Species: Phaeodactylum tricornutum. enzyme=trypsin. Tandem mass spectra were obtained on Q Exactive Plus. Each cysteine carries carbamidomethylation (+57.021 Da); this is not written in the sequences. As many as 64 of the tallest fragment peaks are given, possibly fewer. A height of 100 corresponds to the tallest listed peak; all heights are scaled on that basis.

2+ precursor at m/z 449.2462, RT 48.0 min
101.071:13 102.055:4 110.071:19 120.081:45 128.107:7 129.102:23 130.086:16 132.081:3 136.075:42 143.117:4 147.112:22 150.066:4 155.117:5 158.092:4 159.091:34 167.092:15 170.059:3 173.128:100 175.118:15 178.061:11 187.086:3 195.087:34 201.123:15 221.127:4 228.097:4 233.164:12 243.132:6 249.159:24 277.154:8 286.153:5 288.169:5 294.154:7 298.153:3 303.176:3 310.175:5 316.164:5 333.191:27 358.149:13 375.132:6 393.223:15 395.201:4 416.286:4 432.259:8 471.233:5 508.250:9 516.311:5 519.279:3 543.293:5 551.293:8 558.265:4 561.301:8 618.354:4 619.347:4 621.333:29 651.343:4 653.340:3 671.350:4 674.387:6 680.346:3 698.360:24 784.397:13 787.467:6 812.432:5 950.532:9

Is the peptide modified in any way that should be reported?
Nope.

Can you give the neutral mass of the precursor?
Result 896.478 Da; calc: (m/z − 1.00728) × 2.

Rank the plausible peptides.
IYLDFAR - very strong

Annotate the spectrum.
F immonium 120.081 | Y immonium 136.075 | y1-NH3 158.092 | y1 175.118 | a2 249.159 | b2 277.154 | y3 393.223 | y4 508.250 | y5 621.333 | y6 784.397

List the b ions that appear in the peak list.
b2.

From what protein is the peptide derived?
Uncharacterized protein (PTTT1_LOCUS10955, A0A8J9X4E1), residues 100 to 106.